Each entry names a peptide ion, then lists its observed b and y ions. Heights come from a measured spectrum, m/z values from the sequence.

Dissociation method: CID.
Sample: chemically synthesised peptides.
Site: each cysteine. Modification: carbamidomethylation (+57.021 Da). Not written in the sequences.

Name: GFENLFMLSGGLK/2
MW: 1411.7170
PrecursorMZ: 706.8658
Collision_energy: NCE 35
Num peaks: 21
205.097 10 b2
260.197 10 y2
317.218 40 y3
334.140 30 b3
374.240 190 y4
448.183 30 b4
461.272 539 y5
561.267 370 b5
574.356 310 y6
604.821 110 y11^2+
678.355 20 y12^2+
839.376 100 b7
852.465 999 y8
952.460 220 b8
965.549 110 y9
1039.492 110 b9
1079.592 160 y10
1096.513 20 b10
1153.535 20 b11
1208.634 50 y11
1266.619 80 b12

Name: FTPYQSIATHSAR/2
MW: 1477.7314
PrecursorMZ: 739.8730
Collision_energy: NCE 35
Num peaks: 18
249.123 10 b2
333.188 20 y3
470.247 40 y4
485.757 20 y9^2+
509.239 10 b4
567.289 10 y10^2+
571.295 60 y5
615.815 999 y11^2+
642.332 130 y6
666.339 50 y12^2+
724.330 30 b6
755.416 50 y7
842.448 120 y8
970.506 50 y9
1133.570 20 y10
1146.558 20 b10
1230.623 70 y11
1304.627 10 b12

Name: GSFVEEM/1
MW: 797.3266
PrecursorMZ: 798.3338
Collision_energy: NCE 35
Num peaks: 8
279.101 20 y2
292.129 30 b3
391.198 110 b4
408.144 80 y3
507.212 70 y4
520.240 430 b5
649.283 999 b6
654.280 60 y5

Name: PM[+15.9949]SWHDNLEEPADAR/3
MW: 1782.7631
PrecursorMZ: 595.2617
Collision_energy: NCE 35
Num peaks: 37
175.119 20 y1
245.095 40 b2
246.156 430 y2
265.140 130 y5^2+
328.136 40 b5^2+
329.661 20 y6^2+
332.127 20 b3
361.183 40 y3
385.650 140 b6^2+
394.183 20 y7^2+
432.220 50 y4
442.671 190 b7^2+
450.725 60 y8^2+
499.213 280 b8^2+
507.746 260 y9^2+
518.207 80 b4
529.273 719 y5
563.735 749 b9^2+
565.260 90 y10^2+
628.256 629 b10^2+
633.789 60 y11^2+
655.266 100 b5
658.315 430 y6
676.782 70 b11^2+
712.301 130 b12^2+
726.829 60 y12^2+
770.293 999 b6
787.358 340 y7
805.333 50 b14^2+
843.862 80 y14^2+
884.336 50 b7
900.442 60 y8
997.420 70 b8
1014.485 40 y9
1126.462 50 b9
1129.512 20 y10
1255.505 100 b10

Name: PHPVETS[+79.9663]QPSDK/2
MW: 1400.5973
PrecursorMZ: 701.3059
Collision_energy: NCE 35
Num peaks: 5
235.119 30 b2
652.780 999 y11^2+
661.330 10 b6
1070.440 10 y9
1167.493 40 y10

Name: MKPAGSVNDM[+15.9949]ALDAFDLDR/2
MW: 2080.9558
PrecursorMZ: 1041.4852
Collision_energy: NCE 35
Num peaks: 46
357.195 13 b3
403.230 101 y3
428.233 38 b4
485.254 38 b5
518.257 63 y4
524.234 25 b10^2+
559.752 76 b11^2+
572.286 25 b6
616.294 13 b12^2+
649.290 25 y11^2+
665.325 89 y5
671.354 76 b7
673.808 25 b13^2+
706.312 25 y12^2+
709.326 25 b14^2+
736.362 392 y6
755.846 25 y13^2+
782.860 89 b15^2+
785.397 89 b8
799.362 25 y14^2+
827.872 51 y15^2+
840.374 25 b16^2+
851.389 164 y7
863.391 38 y16^2+
896.916 13 b17^2+
900.424 215 b9
911.917 999 y17^2+
954.429 38 b18^2+
964.473 126 y8
975.965 76 y18^2+
1118.497 101 b11
1182.546 240 y10
1231.581 63 b12
1297.573 379 y11
1346.608 329 b13
1411.616 114 y12
1417.645 25 b14
1510.684 25 y13
1564.713 38 b15
1597.716 63 y14
1654.738 63 y15
1679.740 51 b16
1725.775 51 y16
1792.824 25 b17
1822.828 25 y17
1907.851 89 b18

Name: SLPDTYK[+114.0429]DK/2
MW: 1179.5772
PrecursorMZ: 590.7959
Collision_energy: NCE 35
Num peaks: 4
201.123 20 b2
490.738 999 y7^2+
768.389 10 y5
980.468 90 y7

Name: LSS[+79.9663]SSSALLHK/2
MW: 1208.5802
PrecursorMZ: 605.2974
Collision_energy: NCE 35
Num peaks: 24
201.123 140 b2
284.172 280 y2
291.192 20 y5^2+
334.708 20 y6^2+
368.122 70 b3
378.224 60 y7^2+
397.256 440 y3
421.740 150 y8^2+
455.154 30 b4
505.239 989 y9^2+
510.340 470 y4
532.245 130 b10^2+
542.186 60 b5
548.755 480 y10^2+
581.377 340 y5
668.409 390 y6
700.255 30 b7
755.441 340 y7
813.339 60 b8
842.473 999 y8
926.423 70 b9
1009.471 150 y9
1063.482 300 b10
1096.503 30 y10

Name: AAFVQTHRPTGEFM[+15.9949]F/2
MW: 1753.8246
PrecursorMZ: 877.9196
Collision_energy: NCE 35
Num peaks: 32
290.150 80 b3
313.122 40 y2
389.218 80 b4
460.190 80 y3
517.277 20 b5
555.296 20 b10^2+
569.261 20 y9^2+
583.807 20 b11^2+
618.325 60 b6
619.785 30 y10^2+
646.254 40 y5
648.328 270 b12^2+
683.814 60 y11^2+
721.862 519 b13^2+
733.348 180 y12^2+
747.302 10 y6
755.383 190 b7
795.380 789 b14^2+
806.882 280 y13^2+
842.401 50 y14^2+
844.355 719 y7
911.485 999 b8
1000.456 440 y8
1008.537 20 b9
1109.585 90 b10
1137.515 360 y9
1166.607 50 b11
1238.562 310 y10
1295.649 180 b12
1366.621 180 y11
1442.718 60 b13
1465.689 20 y12

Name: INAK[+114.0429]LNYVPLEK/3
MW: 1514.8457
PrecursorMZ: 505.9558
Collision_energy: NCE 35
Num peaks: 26
228.134 120 b2
243.650 60 y4^2+
293.184 30 y5^2+
299.171 60 b3
327.700 30 b5^2+
374.716 50 y6^2+
384.722 90 b6^2+
389.239 10 y3
431.737 120 y7^2+
466.253 170 b7^2+
486.292 999 y4
488.279 70 y8^2+
515.788 80 b8^2+
541.309 70 b4
585.361 320 y5
609.348 80 y9^2+
644.867 370 y10^2+
654.393 110 b5
685.377 20 b11^2+
701.888 170 y11^2+
748.424 220 y6
768.436 40 b6
862.467 60 y7
931.500 40 b7
975.551 10 y8
1030.568 10 b8